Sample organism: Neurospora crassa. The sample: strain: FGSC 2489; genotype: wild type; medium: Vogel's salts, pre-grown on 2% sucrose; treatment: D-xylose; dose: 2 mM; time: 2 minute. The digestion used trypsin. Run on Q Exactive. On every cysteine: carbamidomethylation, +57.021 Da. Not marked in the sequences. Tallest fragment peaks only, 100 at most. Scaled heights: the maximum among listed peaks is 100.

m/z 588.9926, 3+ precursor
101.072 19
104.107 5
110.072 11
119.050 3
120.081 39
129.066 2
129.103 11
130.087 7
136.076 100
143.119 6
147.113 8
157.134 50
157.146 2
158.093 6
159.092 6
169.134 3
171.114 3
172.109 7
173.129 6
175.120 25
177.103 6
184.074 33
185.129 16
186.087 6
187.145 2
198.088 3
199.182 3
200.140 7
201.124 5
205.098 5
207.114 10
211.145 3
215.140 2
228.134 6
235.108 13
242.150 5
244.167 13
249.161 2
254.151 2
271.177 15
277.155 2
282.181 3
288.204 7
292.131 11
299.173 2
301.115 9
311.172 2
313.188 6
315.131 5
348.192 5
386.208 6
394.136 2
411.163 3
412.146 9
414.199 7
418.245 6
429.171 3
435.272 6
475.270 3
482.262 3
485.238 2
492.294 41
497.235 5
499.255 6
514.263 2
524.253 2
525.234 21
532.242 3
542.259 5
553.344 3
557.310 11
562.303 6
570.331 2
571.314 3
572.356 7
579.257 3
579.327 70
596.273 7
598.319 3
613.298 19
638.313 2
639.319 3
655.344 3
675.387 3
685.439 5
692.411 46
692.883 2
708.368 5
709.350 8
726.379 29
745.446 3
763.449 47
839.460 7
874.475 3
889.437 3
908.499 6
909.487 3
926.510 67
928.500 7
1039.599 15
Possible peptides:
1) AIQGENIIYALSGFVR[Methyl] (35%)
2) another sequence or form (65%)
Precursor neutral mass: 1763.956 Da
Peaks accounted for: {"101.072": "imm(Q)", "120.081": "imm(F)", "136.076": "imm(Y)", "157.134": "a(2)", "158.093": "internal QG-CO", "172.109": "y(1)-NH3", "173.129": "internal LS-CO", "177.103": "internal GF-CO", "185.129": "b(2)", "186.087": "internal QG", "200.140": "internal NI-CO", "201.124": "internal LS", "205.098": "internal GF", "207.114": "internal YA-CO", "228.134": "internal NI", "235.108": "internal YA", "242.150": "internal IQ", "249.161": "internal IY-CO", "271.177": "y(2)-NH3", "277.155": "internal IY", "288.204": "y(2)", "292.131": "internal SGF", "299.173": "internal IQG", "301.115": "internal GEN", "313.188": "b(3)", "315.131": "internal QGE", "348.192": "internal IYA", "414.199": "internal GENI", "418.245": "y(3)-NH3", "429.171": "internal QGEN", "435.272": "y(3)", "475.270": "y(4)-NH3", "492.294": "y(4)", "499.255": "b(5)", "562.303": "y(5)-NH3", "579.327": "y(5)", "596.273": "b(6)-NH3", "613.298": "b(6)", "675.387": "y(6)-NH3", "692.411": "y(6)", "708.368": "b(7)-H2O", "709.350": "b(7)-NH3", "726.379": "b(7)", "763.449": "y(7)", "839.460": "b(8)", "908.499": "y(8)-H2O", "909.487": "y(8)-NH3", "926.510": "y(8)", "1039.599": "y(9)"}